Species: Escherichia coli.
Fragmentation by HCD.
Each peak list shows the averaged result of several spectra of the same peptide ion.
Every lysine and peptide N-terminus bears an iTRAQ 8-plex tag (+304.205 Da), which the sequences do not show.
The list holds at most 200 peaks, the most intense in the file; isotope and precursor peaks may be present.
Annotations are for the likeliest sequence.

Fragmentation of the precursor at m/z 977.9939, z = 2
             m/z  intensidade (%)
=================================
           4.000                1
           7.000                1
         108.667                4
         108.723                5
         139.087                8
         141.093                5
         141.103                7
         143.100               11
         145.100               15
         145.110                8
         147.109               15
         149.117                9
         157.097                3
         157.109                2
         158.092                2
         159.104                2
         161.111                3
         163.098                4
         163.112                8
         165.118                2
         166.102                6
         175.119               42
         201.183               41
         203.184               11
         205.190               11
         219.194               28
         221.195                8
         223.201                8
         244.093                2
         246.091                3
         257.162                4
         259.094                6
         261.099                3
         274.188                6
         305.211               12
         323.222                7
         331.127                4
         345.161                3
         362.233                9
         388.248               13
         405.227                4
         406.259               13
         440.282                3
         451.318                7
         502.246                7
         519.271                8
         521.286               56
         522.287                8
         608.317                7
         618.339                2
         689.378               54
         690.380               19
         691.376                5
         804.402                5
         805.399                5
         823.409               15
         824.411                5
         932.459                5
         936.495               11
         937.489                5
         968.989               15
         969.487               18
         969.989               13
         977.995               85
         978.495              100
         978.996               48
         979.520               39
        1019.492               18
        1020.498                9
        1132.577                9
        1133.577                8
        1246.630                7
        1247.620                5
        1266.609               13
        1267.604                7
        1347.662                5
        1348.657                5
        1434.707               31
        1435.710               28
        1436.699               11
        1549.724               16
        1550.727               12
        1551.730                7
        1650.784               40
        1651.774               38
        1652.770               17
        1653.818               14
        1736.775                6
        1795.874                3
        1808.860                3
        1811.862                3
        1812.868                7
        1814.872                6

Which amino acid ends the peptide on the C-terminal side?
R, that is, arginine.

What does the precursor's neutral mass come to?
1953.973 Da, where the mass equals 2 times (m/z − 1.00728).

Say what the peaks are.
m/z 978.495: precursor^2+i
m/z 977.995: precursor^2
m/z 521.286: b(2)
m/z 689.378: y(6)
m/z 978.996: precursor^2+2i
m/z 175.119: y(1)
m/z 1434.707: y(13)
m/z 1435.710: y(13)+i
m/z 690.380: y(6)+i
m/z 969.487: precursor-H2O^2+i
m/z 1019.492: y(9)
m/z 1549.724: y(14)
m/z 823.409: b(5)
m/z 968.989: precursor-H2O^2
m/z 406.259: b(1)
m/z 1266.609: b(9)
m/z 969.989: precursor-H2O^2+2i
m/z 305.211: whole tag
m/z 1550.727: y(14)+i
m/z 936.495: b(6)
m/z 1436.699: y(13)+2i
m/z 1132.577: y(10)
m/z 1020.498: y(9)+i
m/z 1133.577: y(10)+i
m/z 519.271: y(4)
m/z 522.287: b(2)+i
m/z 1246.630: y(11)
m/z 1551.730: y(14)+2i
m/z 1267.604: b(9)+i
m/z 608.317: b(3)
m/z 502.246: y(4)-NH3
m/z 274.188: y(2)
m/z 691.376: y(6)+2i
m/z 937.489: b(6)+i
m/z 1347.662: y(12)
m/z 805.399: b(5)-H2O
m/z 1348.657: y(12)+i
m/z 932.459: y(8)
m/z 804.402: y(7)
m/z 824.411: b(5)+i
m/z 1247.620: y(11)+i
m/z 405.227: y(3)
m/z 257.162: y(2)-NH3
m/z 331.127: int SQD
m/z 246.091: int NM
m/z 345.161: int VNM
m/z 158.092: y(1)-NH3
m/z 618.339: y(5)
m/z 244.093: int QD
m/z 157.109: y(1)-H2O

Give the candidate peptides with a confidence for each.
TDSTNLSQDAVNMVR
Chance of being right: 99%

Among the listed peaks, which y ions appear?
y1, y2, y3, y4, y5, y6, y7, y8, y9, y10, y11, y12, y13 and y14.

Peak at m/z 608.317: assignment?
That's b(3) at m/z 608.317, in other words the first 3 residues (TDS), charge 1+.

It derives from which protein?
DNA topoisomerase 1 (topA, P06612), residues 322 to 336.

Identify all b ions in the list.
b1, b2, b3, b5, b6 and b9.